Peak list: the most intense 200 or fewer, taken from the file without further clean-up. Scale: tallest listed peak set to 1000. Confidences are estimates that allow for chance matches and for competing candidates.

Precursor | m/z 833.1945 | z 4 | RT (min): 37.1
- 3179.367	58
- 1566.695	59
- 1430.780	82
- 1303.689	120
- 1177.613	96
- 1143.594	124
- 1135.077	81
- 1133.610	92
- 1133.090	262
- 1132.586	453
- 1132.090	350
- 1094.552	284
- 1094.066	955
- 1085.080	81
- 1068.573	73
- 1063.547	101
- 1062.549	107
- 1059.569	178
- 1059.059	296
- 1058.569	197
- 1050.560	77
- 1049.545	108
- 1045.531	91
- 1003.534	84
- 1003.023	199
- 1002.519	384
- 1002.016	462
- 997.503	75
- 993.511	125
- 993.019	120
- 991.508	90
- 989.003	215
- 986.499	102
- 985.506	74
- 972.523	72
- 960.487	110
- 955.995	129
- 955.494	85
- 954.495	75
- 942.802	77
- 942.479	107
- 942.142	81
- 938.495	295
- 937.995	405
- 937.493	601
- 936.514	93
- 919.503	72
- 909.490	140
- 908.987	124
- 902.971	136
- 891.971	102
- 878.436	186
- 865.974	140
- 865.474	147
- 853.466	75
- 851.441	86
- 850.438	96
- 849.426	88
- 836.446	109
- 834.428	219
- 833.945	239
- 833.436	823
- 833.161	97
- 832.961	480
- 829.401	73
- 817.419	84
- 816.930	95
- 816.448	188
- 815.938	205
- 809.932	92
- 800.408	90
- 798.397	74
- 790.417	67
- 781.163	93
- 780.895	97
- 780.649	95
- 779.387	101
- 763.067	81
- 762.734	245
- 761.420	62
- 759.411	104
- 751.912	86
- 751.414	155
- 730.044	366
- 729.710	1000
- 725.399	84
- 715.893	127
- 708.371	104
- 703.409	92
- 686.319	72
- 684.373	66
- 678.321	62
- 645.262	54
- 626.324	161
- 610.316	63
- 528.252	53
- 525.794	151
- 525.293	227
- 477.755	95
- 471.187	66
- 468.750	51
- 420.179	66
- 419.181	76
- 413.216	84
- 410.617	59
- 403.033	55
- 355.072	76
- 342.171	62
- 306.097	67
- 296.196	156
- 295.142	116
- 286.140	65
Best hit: NVQANVVGATIFLEGSVESQQDLQKAELITK
Match probability: 90%
Next best: none
Modifications: none | Molecular formula: C145H241N39O50 | Precursor mass error: -0.8 ppm | Measured neutral mass: 3328.749 Da | Order taken from the database: N1-Q3, N5-V6, G8-A9, S19-K31
Marked peaks: 342.171: b3 | 413.216: b4 | 626.324: b6 | 708.371: b7-NH3 | 725.399: b7 | 751.414: y13(2+) | 751.912: y13(2+) M+1 | 815.938: y14(2+) | 853.466: b9 | 865.474: y15(2+) | 865.974: y15(2+) M+1 | 908.987: y16(2+) | 909.490: y16(2+) M+1 | 937.493: y17(2+) | 937.995: y17(2+) M+1 | 938.495: y17(2+) M+2 | 954.495: b10 | 955.494: b10 M+1 | 993.019: y18-H2O(2+) | 1002.016: y18(2+) | 1002.519: y18(2+) M+1 | 1003.023: y18(2+) M+2 | 1049.545: y19-H2O(2+) | 1058.569: y19(2+) | 1132.090: y20(2+) | 1132.586: y20(2+) M+1 | 1133.090: y20(2+) M+2

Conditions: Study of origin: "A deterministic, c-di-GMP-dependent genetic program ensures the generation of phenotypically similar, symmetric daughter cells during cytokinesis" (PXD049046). The sample comes from Myxococcus xanthus. Cells with biotin 100 µM and cephalexin 35 µg/ml for 4 h; RIPA lysis, streptavidin bead enrichment, on-bead trypsin digest, C18 desalting; nanoLC C18 40 min gradient, Orbitrap Exploris 480, data-dependent acquisition. The sample: material: cells; treatment: biotin 100 µM and cephalexin 35 µg/ml; time: 4 h; medium: 1% CTT liquid medium; extract: streptavidin enrichment of biotinylated proteins, on-bead tryptic digest. The digestion used trypsin. The instrument in this experiment was Orbitrap Exploris 480; ions were fragmented by HCD.